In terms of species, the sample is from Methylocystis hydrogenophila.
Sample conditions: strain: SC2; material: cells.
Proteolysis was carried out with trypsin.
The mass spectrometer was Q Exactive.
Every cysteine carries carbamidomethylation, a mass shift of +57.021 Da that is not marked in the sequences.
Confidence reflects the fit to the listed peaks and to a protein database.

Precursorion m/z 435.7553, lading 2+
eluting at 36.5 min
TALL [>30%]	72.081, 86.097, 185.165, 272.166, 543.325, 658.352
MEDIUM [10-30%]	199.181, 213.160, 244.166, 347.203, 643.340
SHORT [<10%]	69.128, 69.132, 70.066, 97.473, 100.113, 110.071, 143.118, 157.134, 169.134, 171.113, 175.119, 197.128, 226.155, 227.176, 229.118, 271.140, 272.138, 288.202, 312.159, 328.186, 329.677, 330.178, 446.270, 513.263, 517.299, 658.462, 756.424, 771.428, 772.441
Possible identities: {"VLDPVATR": "very high, 99%"}
Calculated monoisotopic mass: 869.4971 Da
Backbone bonds with an ion: 6 of 7
Residues whose order the peaks leave open: A6-T7
Peak labels: y5 = 543.33; imm(L/I) = 86.10; imm(V) = 72.08; a2 = 185.17; y6 = 658.35; y5 2+ = 272.17; b2 = 213.16; y3 = 347.20; b3 = 328.19; imm(P) = 70.07; y4 = 446.27; y1 = 175.12; y7 = 771.43; internal LD = 229.12; internal PV-CO = 169.13; internal VA = 171.11; y3-NH3 = 330.18; internal VA-CO = 143.12; y6 2+ = 329.68; internal PV = 197.13